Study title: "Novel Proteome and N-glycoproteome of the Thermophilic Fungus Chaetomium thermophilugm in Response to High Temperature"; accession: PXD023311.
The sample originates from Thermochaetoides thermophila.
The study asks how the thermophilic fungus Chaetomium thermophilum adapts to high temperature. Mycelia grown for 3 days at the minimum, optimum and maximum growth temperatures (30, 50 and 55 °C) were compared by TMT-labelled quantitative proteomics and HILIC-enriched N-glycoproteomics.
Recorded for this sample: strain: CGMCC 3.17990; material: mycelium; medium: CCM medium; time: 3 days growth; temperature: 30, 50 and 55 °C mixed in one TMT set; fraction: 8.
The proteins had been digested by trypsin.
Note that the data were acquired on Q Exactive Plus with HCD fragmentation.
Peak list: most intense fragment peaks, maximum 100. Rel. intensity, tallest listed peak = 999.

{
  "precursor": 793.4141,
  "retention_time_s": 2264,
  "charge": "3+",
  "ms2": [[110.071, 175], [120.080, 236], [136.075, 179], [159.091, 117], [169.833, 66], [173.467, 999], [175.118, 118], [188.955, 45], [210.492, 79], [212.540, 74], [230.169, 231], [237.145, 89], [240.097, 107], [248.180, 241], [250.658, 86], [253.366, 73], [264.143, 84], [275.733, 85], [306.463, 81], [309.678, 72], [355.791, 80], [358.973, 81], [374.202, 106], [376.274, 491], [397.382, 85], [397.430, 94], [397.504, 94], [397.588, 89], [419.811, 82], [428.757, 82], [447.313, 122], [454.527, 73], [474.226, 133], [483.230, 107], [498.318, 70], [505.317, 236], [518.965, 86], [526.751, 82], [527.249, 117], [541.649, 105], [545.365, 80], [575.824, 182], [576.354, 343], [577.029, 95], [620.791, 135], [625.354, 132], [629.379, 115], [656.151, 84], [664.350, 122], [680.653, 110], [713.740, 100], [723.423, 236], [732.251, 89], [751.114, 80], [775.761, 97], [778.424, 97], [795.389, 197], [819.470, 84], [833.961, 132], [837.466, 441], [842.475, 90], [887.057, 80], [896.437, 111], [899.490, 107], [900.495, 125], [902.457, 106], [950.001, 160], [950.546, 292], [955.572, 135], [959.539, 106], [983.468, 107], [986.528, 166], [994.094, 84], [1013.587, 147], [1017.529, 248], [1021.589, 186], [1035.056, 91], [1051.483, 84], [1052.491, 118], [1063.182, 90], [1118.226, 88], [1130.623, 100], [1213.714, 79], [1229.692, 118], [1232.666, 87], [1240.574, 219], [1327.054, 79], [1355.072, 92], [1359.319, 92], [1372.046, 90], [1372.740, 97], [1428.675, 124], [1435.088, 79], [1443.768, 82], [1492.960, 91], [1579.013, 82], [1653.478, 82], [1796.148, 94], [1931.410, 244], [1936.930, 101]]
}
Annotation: 120.080 immonium F, 230.169 whole tag, 376.274 y1, 505.317 y2, 576.354 y3, 664.350 b4, 723.423 y4, 795.389 b5, 837.466 y5, 896.437 b6, 950.546 y6, 983.468 b7, 1021.589 y7, 1052.491 b8-18, 1240.574 b10-18, 1428.675 b12
Call: (+229.16)-FTEGMTSSTSVAINFAEK(+229.16)
Chance of being right: 99%
Other possibilities: none found
Calculated mass: 2377.2241 Da
Explained intensity: 28%
Bond coverage: 11 of 17
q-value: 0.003
Protein match: Phosphoenolpyruvate carboxykinase (ATP) (CTHT_0044390, G0S935)
Location: 228-245
Protein's organism: Chaetomium thermophilum
Order not fixed by the main ion series: F1-G4, S8-V11